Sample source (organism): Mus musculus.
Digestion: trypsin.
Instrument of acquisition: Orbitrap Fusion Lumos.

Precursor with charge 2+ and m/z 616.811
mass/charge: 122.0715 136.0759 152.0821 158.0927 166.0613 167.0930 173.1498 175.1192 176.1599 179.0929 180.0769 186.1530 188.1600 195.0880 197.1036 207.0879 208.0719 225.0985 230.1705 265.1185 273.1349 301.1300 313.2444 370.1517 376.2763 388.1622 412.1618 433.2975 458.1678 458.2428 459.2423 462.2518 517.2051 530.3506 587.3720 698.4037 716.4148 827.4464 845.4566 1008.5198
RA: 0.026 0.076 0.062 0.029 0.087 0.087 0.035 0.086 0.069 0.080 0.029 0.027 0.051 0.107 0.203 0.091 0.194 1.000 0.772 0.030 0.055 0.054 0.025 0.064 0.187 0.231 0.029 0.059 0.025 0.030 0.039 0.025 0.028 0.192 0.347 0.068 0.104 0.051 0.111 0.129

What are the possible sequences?
SHYEEGPGK[TMT6plex], probability 0.99

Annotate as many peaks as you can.
- 136.08: immonium Y
- 197.10: a2
- 207.09: b2-H2O
- 225.10: b2
- 230.17: whole tag
- 273.13: int(HY-CO)
- 301.13: int(HY)
- 370.15: b3-H2O
- 376.28: y1
- 388.16: b3
- 433.30: y2
- 517.21: b4
- 530.35: y3
- 587.37: y4
- 698.40: y5-H2O
- 716.41: y5
- 827.45: y6-H2O
- 845.46: y6
- 1008.52: y7